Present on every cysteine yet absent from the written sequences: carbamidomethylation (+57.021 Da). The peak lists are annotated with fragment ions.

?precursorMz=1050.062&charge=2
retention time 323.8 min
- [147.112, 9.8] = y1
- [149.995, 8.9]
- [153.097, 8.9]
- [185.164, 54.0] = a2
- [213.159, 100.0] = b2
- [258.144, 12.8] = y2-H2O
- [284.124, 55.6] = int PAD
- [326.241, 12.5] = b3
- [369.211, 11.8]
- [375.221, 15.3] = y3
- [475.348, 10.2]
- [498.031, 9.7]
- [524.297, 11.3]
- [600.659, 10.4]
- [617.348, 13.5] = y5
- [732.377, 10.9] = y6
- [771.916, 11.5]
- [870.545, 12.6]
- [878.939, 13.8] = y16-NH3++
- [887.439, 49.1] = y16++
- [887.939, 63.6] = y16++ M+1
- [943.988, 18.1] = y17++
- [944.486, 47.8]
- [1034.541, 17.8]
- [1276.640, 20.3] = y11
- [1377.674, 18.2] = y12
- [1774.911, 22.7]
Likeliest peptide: LVLPADLTNESLTDEIVEK - 0.90
Modified residues: none
Formula: C92H155N21O34
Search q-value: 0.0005
From protein: Uncharacterized protein (TRIADDRAFT_63298, B3RXK7)

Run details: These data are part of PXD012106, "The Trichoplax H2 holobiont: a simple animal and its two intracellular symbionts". Species sampled: Trichoplax sp. H2. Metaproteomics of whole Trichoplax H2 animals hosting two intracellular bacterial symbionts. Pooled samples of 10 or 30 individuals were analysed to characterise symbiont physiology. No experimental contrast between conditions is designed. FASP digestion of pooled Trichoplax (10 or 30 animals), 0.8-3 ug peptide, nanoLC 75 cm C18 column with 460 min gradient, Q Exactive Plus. Experimental condition: material: whole animals. Protease: trypsin. Precursor fragmentation: HCD.